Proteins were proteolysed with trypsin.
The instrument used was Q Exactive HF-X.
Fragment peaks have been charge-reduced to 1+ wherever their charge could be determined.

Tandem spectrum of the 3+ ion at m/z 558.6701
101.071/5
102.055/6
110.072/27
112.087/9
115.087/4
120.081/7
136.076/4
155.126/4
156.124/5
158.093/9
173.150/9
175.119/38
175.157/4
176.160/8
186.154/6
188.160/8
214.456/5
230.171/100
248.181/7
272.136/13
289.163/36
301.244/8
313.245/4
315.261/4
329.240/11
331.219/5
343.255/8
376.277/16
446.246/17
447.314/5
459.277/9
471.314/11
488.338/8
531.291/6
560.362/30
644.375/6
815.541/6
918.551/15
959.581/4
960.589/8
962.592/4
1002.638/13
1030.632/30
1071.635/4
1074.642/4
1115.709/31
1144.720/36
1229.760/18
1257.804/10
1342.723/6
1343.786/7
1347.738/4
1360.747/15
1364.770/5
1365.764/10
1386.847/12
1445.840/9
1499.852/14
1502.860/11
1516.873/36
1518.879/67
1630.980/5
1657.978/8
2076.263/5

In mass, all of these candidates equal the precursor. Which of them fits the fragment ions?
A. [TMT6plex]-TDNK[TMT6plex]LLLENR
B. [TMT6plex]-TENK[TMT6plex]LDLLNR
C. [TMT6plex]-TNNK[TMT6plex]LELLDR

Option A, [TMT6plex]-TDNK[TMT6plex]LLLENR.

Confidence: 99%
Explained peaks:
whole tag 230.171
y1 175.119
y2 289.163
b5 1030.632
b2 446.246
a5 1002.638
y2-NH3 272.136
b4²⁺ 459.277
y1-NH3 158.093
imm(R-NH3) 112.087
y9 1343.786
y5 644.375
y4 531.291
imm(E) 102.055
b1 331.219